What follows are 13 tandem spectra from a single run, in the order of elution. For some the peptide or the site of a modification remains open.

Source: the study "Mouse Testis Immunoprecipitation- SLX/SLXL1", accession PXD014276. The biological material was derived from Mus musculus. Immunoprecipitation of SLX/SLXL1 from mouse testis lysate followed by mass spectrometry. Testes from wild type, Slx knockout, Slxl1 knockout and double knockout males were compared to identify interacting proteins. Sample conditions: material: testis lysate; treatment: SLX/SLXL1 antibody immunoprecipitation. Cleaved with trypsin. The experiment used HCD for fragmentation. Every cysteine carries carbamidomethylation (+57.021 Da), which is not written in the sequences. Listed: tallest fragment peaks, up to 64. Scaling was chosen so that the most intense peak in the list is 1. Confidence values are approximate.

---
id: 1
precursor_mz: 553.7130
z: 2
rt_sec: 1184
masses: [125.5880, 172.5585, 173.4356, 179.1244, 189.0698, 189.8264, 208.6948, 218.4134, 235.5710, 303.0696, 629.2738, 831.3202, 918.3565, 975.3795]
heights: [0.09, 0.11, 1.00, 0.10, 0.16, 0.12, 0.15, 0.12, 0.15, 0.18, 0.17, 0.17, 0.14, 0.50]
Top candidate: MGSSDDDHSR, good, 90%
Calculated monoisotopic mass: 1105.4095 Da | Error: +1.8 ppm | Bond coverage: 3 of 9 | Protein match: Tudor domain-containing protein 6 (Tdrd6, P61407) | Protein positions: 1950-1959
Peak labels: b2 189.0698, y7 831.3202, y8 918.3565, y9 975.3795

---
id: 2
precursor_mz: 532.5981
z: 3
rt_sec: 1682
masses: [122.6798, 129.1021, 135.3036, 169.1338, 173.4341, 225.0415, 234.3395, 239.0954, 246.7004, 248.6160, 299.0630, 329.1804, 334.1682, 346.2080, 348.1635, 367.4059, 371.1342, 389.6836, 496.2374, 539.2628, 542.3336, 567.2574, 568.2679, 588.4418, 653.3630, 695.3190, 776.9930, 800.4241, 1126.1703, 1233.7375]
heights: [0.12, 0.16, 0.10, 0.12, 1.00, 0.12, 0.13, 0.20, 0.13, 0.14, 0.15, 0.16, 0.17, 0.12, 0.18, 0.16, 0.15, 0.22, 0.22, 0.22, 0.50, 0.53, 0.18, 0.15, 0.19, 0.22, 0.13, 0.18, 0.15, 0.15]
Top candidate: N[Deamidated]RHSAQTEEPVQAK, good, 85%
Calculated monoisotopic mass: 1594.7699 Da | Error: +1.6 ppm | Bond coverage: 5 of 13 | Protein match: Pericentriolar material 1 protein (Pcm1, Q9R0L6) | Protein positions: 1329-1342
Peak labels: y1-18 129.1021, b4^2+ 248.6160, y3-17 329.1804, y3 346.2080, b6^2+ 348.1635, b7-18^2+ 389.6836, a5 539.2628, y5 542.3336, b5 567.2574, y6-18 653.3630, b6 695.3190

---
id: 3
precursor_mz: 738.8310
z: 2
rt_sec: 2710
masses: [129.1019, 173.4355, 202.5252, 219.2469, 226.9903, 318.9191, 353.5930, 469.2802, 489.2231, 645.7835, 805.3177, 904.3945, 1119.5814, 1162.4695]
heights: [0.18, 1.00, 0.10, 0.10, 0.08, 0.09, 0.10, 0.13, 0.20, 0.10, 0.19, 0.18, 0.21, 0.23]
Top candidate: WKEEVSGGN[Deamidated]GPCR, good, 90%
Calculated monoisotopic mass: 1475.6463 Da | Error: +0.8 ppm | Bond coverage: 5 of 12 | Protein match: Pericentrin (Pcnt, P48725) | Protein positions: 2505-2517
Peak labels: y4 489.2231, y12^2+ 645.7835, y8 805.3177, y9 904.3945, y11 1162.4695

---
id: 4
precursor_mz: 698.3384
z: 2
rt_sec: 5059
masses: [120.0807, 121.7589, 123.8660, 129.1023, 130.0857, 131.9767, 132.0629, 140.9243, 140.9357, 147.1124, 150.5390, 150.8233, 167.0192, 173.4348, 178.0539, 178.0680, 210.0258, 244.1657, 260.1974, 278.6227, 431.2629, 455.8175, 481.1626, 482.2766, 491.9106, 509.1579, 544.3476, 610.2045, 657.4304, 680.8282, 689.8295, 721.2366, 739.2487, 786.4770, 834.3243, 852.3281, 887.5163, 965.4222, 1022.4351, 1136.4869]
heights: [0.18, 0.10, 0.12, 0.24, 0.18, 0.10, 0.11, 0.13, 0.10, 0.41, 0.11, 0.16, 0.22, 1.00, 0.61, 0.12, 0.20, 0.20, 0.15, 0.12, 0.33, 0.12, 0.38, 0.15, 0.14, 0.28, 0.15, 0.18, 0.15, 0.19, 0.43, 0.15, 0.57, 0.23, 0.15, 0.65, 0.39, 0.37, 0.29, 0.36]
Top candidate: CN[Ammonia-loss]NHTELLGNLK, speculative, 35%; CNN[Ammonia-loss]HTELLGNLK, speculative, 35%
Peak labels under the best match: y1-18 129.1023, y1-17 130.0857, y1 147.1124, y2 260.1974, y4 431.2629, a4 481.1626, b4 509.1579, y5 544.3476, b5 610.2045, y6 657.4304, prec-17^2+ 689.8295, b6-18 721.2366, b6 739.2487, y7 786.4770, b7-18 834.3243, b7 852.3281, y8 887.5163, b8 965.4222, b9 1022.4351, b10 1136.4869

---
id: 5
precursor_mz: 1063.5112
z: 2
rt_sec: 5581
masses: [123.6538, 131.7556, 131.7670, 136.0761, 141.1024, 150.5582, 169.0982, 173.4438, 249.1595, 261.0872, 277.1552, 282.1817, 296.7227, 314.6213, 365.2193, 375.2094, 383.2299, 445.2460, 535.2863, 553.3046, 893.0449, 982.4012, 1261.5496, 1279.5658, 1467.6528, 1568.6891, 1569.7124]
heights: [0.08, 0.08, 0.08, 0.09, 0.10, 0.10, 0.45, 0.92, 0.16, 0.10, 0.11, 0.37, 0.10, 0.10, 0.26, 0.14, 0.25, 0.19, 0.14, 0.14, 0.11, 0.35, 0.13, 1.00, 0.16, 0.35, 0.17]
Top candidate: YLPAITSTPTVNEN[Deamidated]DSSTSK, tentative, 45%; YLPAITSTPTVN[Deamidated]ENDSSTSK, tentative, 40%
Protein match: Pericentriolar material 1 protein (Pcm1, Q9R0L6) | Protein positions: 786-805
Peak labels under the best match: immonium Y 136.0761, internal PA-28 141.1024, internal PA 169.0982, a2 249.1595, b2 277.1552, internal LPA 282.1817, internal PAIT 383.2299, b4 445.2460, y9 982.4012, y12-18 1261.5496, y12 1279.5658, y14 1467.6528, y15 1568.6891

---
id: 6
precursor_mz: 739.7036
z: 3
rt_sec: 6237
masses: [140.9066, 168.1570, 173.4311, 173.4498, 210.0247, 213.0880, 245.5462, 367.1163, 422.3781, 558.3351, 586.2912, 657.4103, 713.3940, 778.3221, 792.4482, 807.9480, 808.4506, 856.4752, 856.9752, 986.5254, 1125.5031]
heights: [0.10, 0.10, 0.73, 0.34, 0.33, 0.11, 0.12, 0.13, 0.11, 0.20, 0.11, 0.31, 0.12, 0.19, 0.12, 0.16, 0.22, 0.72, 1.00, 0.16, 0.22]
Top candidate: EEMDPPVYEQDLIVASRPK selected as M+1, tentative, 60%
Peak labels: y5 558.3351, internal PPVYE 586.2912, y6 657.4103, y14^2+ 807.9480, y14^2+ M+1 808.4506, y15^2+ 856.4752, y15^2+ M+1 856.9752

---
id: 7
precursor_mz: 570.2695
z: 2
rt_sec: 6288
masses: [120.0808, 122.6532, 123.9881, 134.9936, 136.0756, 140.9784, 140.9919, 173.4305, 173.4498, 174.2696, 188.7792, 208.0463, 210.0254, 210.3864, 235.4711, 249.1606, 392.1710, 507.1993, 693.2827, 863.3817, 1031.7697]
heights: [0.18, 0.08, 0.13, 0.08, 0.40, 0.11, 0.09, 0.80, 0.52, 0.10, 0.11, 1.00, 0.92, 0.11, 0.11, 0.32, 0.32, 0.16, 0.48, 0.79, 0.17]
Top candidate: LYGLWDCGR, firm, 99%
Calculated monoisotopic mass: 1138.5230 Da | Error: +1.3 ppm | Bond coverage: 4 of 8 | Protein match: Tudor domain-containing protein 6 (Tdrd6, P61407) | Protein positions: 377-385
Peak labels: immonium Y 136.0756, a2 249.1606, y3 392.1710, y4 507.1993, y5 693.2827, y7 863.3817

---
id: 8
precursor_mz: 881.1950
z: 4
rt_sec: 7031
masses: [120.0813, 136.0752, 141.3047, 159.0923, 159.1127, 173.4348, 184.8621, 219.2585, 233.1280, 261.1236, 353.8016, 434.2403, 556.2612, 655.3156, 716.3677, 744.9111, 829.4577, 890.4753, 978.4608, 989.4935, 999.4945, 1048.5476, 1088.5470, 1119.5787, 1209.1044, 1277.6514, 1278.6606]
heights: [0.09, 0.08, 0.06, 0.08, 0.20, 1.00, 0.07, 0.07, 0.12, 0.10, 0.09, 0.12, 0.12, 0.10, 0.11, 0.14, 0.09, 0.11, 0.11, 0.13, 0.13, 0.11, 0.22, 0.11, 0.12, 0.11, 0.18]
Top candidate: KFSAPGQLCVPMTSNLGGSTPISAASATSLGHFTK selected as M+1, good, 85%
Calculated monoisotopic mass: 3519.7490 Da | Bond coverage: 9 of 34 | Protein match: Serine/threonine-protein kinase WNK1 (Wnk1, P83741) | Protein positions: 2279-2313
Peak labels: immonium F 120.0813, b4 434.2403, b7 716.3677, b8 829.4577, y8 890.4753, b9 989.4935, y10 1048.5476, b10 1088.5470, y11 1119.5787, y13 1277.6514, y13 M+1 1278.6606

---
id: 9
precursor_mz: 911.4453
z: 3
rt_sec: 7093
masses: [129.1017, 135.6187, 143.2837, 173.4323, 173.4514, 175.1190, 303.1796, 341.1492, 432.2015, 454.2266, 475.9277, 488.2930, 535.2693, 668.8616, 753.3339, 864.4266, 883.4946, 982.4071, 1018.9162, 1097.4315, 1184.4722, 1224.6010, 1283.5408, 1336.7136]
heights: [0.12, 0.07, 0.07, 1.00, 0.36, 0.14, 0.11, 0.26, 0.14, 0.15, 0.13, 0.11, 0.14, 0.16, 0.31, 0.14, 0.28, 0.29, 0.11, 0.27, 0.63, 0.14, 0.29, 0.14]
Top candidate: VKLEDQGLPENLIVSN[Deamidated]GGDSSFPCR, good, 90%
Calculated monoisotopic mass: 2731.3123 Da | Error: +0.6 ppm | Bond coverage: 9 of 24 | Protein match: Coilin (Coil, Q5SU73) | Protein positions: 83-107
Peak labels: y1 175.1190, internal PEN 341.1492, y3 432.2015, b12^2+ 668.8616, y6 753.3339, b8 883.4946, y9 982.4071, y10 1097.4315, y11 1184.4722, y12 1283.5408, b12 1336.7136

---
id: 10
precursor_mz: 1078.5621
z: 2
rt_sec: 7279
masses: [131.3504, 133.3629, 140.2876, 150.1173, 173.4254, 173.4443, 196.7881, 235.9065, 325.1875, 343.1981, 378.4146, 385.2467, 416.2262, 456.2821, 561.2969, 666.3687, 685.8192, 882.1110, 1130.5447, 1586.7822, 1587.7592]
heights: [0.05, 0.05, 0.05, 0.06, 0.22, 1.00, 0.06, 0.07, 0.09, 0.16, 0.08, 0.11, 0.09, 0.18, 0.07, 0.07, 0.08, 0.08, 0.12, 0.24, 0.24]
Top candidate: ALSALLPCTVSGN[Deamidated]EVNISPGR, tentative, 45%; ALSALLPCTVSGNEVN[Deamidated]ISPGR, speculative, 35%; ALSALLPCTVSGNEVNISPGR selected as M+1, speculative, 10%
Peak labels under the best match: b4-18 325.1875, b4 343.1981, internal LSAL 385.2467, y4 416.2262, b5 456.2821, y11 1130.5447, y15 1587.7592

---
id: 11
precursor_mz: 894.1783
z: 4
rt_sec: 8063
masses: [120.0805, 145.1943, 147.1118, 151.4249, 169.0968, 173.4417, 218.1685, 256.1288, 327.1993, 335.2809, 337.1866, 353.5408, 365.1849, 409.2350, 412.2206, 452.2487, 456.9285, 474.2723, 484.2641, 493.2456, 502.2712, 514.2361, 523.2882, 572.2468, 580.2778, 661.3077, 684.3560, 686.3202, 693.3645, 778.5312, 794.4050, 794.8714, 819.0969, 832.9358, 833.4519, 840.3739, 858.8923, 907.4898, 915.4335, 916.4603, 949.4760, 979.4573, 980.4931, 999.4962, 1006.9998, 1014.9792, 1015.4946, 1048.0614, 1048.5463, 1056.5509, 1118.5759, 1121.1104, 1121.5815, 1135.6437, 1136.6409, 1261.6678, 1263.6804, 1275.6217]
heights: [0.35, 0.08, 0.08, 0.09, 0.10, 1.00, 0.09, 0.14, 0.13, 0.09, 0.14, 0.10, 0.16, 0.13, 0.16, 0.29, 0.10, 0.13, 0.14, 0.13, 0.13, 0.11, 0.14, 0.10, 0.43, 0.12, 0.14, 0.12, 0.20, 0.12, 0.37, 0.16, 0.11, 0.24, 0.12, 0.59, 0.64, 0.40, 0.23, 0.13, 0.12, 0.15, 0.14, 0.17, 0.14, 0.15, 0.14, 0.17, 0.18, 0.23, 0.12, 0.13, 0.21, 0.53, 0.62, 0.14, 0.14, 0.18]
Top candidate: KPADPSEDPHSLPSEELQAFNDNFLTLSQMSK selected as M+1, good, 90%
Calculated monoisotopic mass: 3571.6777 Da | Bond coverage: 14 of 31 | Protein match: Zinc finger B-box domain-containing protein 1 (Zbbx, Q0P5X5) | Protein positions: 627-658
Peak labels: immonium F 120.0805, y1 147.1118, y3 365.1849, b4 412.2206, y4 493.2456, b11-18^2+ 572.2468, y5 580.2778, b13^2+ 686.3202, y6 693.3645, y7 794.4050, b8 840.3739, b16^2+ 858.8923, y8 907.4898, b17^2+ 915.4335, b18^2+ 979.4573, b19^2+ 1014.9792

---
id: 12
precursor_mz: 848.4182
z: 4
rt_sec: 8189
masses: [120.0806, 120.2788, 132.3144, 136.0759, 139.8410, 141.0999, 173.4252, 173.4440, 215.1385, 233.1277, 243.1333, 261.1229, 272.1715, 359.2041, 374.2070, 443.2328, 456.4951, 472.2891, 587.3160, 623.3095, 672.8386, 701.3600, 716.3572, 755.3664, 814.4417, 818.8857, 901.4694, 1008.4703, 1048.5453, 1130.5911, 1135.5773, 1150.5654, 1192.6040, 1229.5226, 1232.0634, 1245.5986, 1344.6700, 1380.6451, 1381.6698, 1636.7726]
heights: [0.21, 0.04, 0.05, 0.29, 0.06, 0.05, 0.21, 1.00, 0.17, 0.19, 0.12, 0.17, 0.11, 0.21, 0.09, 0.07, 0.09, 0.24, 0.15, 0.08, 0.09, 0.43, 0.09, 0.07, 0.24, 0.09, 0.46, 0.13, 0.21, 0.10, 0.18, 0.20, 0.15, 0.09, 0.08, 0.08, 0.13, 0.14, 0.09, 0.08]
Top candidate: LGTIDEPKFEDVYEPYISTGSFSINDLSPR selected as M+1, good, 90%
Calculated monoisotopic mass: 3388.6351 Da | Bond coverage: 13 of 29 | Protein match: X-linked retinitis pigmentosa GTPase regulator (Rpgr, Q9R0X5) | Protein positions: 369-398
Peak labels: immonium F 120.0806, immonium Y 136.0759, internal TI 215.1385, internal PY-28 233.1277, internal PY 261.1229, y2 272.1715, y3 359.2041, internal PYI 374.2070, y4 472.2891, y5 587.3160, b11^2+ 623.3095, b12^2+ 672.8386, y6 701.3600, internal PKFEDV 716.3572, y7 814.4417, b14^2+ 818.8857, y8 901.4694, y9 1048.5453, y10 1135.5773, y11 1192.6040, b11 1245.5986, b12 1344.6700, b14 1636.7726

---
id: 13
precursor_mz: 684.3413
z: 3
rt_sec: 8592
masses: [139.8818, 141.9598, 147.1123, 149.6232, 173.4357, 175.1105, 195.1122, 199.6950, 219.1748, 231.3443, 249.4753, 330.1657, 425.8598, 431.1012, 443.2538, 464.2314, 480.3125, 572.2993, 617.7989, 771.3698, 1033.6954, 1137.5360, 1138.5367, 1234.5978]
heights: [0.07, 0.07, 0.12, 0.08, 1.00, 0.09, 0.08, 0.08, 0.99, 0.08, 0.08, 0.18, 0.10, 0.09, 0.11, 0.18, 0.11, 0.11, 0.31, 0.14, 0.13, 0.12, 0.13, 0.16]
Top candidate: TDLLELMPPSQDFVWMK selected as M+1, good, 90%
Calculated monoisotopic mass: 2048.9951 Da | Bond coverage: 7 of 16 | Protein match: HAUS augmin-like complex subunit 4 (Haus4, Q8BFT2) | Protein positions: 145-161
Peak labels: y1 147.1123, b3 330.1657, b4 443.2538, y3 464.2314, b5 572.2993, y10^2+ 617.7989, y9 1137.5360, y9 M+1 1138.5367, y10 1234.5978